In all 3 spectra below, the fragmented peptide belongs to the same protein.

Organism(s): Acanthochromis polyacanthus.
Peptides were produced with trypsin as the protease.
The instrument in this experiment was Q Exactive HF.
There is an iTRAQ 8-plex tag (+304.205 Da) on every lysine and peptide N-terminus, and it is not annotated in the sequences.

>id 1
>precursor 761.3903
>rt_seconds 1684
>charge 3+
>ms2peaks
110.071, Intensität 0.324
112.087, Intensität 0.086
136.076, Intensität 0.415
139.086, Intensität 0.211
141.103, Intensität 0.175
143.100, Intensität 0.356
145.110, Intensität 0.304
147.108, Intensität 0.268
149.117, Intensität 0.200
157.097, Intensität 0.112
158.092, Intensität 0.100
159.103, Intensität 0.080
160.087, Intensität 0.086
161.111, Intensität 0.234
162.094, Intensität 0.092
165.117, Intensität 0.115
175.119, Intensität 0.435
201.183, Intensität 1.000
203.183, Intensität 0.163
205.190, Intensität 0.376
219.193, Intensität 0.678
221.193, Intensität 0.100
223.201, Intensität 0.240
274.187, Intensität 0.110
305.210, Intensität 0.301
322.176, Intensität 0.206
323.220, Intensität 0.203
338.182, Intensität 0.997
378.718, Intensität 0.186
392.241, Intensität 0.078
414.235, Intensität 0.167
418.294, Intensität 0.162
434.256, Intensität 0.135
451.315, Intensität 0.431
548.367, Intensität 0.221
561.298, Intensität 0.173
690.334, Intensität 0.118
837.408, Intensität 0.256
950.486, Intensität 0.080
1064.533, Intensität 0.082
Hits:
#1 SHNLAVEYNIFEGTEVR (0.90)
Fragment annotation: {"110.071": "immonium H", "112.087": "immonium R-17", "136.076": "immonium Y", "158.092": "y_1-17", "175.119": "y_1", "274.187": "y_2", "305.210": "cleaved tag", "322.176": "b_3^2", "378.718": "b_4^2", "392.241": "b_1", "414.235": "b_5^2", "561.298": "y_5", "690.334": "y_6", "837.408": "y_7", "950.486": "y_8", "1064.533": "y_9"}

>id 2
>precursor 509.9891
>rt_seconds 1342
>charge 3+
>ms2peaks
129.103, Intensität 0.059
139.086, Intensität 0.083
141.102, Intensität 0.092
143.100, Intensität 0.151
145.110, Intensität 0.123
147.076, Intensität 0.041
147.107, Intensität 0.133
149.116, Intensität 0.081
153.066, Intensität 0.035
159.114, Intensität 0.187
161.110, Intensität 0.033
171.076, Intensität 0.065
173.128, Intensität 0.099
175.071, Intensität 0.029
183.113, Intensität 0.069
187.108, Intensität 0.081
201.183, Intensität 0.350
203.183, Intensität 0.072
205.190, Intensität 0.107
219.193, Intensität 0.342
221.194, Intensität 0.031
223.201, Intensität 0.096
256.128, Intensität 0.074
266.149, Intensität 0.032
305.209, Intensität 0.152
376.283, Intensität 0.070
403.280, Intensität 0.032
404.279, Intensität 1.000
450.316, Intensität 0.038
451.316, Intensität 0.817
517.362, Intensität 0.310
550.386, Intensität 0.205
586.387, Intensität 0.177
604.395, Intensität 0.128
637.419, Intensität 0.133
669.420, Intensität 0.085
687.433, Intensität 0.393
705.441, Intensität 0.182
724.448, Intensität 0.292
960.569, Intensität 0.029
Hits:
#1 VISTVSSVK (0.99)
Fragment annotation: {"147.076": "internal SS-28", "159.114": "internal VS-28", "175.071": "internal SS", "187.108": "internal VS", "305.209": "cleaved tag", "376.283": "a_1", "404.279": "b_1", "451.316": "y_1", "517.362": "b_2", "550.386": "y_2", "586.387": "b_3-18", "604.395": "b_3", "637.419": "y_3", "687.433": "b_4-18", "705.441": "b_4", "724.448": "y_4", "960.569": "b_7-18"}

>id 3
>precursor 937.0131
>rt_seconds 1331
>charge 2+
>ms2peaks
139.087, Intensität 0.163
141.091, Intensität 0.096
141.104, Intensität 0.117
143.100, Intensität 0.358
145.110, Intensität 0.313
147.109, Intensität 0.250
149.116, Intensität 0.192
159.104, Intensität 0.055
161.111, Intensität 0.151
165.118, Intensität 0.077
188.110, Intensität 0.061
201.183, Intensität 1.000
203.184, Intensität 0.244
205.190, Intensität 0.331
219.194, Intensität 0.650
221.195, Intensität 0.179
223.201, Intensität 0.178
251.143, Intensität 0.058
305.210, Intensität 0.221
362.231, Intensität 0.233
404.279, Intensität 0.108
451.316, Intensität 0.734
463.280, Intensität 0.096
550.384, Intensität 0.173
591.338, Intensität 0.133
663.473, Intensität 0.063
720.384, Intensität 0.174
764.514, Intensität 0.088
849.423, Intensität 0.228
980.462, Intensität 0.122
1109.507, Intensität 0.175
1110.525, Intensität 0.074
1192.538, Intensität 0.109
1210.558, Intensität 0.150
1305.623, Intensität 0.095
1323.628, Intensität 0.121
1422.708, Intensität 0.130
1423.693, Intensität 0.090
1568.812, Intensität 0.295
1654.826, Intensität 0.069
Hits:
#1 GTQEEMETLVK (0.99)
Fragment annotation: {"305.210": "cleaved tag", "362.231": "b_1", "451.316": "y_1", "463.280": "b_2", "550.384": "y_2", "591.338": "b_3", "663.473": "y_3", "720.384": "b_4", "764.514": "y_4", "849.423": "b_5", "980.462": "b_6", "1109.507": "b_7", "1192.538": "b_8-18", "1210.558": "b_8", "1305.623": "b_9-18", "1323.628": "b_9", "1422.708": "b_10"}

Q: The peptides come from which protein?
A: Dihydropyrimidinase-related protein 2 (A0A3Q1EW07).

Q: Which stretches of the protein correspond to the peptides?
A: GTQEEMETLVK (148-158), SHNLAVEYNIFEGTEVR (425-441), VISTVSSVK (513-521).

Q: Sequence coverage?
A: Sequence coverage is 6% (37 of 579 residues).